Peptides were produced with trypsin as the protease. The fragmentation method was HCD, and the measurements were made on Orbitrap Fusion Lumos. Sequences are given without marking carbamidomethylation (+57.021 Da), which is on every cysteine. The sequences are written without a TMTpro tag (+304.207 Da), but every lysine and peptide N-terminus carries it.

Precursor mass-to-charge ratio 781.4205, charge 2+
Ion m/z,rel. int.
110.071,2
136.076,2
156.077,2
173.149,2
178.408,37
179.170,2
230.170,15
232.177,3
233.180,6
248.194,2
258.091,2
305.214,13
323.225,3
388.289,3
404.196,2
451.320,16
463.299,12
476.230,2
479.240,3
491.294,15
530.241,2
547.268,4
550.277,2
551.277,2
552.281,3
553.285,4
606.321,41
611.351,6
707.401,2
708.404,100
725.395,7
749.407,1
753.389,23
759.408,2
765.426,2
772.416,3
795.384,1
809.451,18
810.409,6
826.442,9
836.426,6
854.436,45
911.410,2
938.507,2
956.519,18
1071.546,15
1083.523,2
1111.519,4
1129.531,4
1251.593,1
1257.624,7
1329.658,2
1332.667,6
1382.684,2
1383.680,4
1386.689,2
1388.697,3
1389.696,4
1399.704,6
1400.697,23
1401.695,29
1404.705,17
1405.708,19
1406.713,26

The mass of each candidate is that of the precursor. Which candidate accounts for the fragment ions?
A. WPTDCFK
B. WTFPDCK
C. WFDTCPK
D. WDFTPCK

Option: D; peptide: WDFTPCK. Looking at matched b and y ions, we get 4 for A, 5 for B, 8 for C and 11 for D.

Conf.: 0.99
Labelled peaks: 451.320 y1; 611.351 y2; 708.404 y3; 809.451 y4; 956.519 y5; 1071.546 y6; 491.294 b1; 606.321 b2; 753.389 b3; 854.436 b4; 1111.519 b6; 938.507 y5-H2O; 836.426 b4-H2O; 463.299 a1; 725.395 a3; 826.442 a4; 1083.523 a6; 772.416 precursor-H2O++; 258.091 int PC; 305.214 tag ion